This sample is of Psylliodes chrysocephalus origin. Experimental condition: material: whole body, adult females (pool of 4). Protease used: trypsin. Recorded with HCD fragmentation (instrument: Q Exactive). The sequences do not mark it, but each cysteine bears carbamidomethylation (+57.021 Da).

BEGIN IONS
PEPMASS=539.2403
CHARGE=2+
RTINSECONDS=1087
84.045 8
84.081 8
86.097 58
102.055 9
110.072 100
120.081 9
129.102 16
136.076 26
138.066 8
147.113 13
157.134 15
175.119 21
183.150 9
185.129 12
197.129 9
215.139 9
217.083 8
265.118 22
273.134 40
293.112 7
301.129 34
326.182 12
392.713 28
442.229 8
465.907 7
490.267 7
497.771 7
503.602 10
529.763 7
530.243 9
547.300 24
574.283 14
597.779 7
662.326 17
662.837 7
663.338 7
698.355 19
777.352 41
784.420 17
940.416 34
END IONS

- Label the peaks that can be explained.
  y1 = 175.119, y5 = 547.300, y6 = 662.326, y7 = 777.352, y8 = 940.416, b2 = 301.129, y3-17 = 326.182, a2 = 273.134, immonium H = 110.072, immonium F = 120.081, immonium Y = 136.076

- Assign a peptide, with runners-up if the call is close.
  - HYDDGFPAR (confidence 0.99)

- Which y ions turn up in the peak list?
  y1, y5, y6, y7 and y8.

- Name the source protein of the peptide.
  Uncharacterized protein (PSYICH_LOCUS8518, A0A9P0GG61), residues 336 to 344.

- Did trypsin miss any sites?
  None present.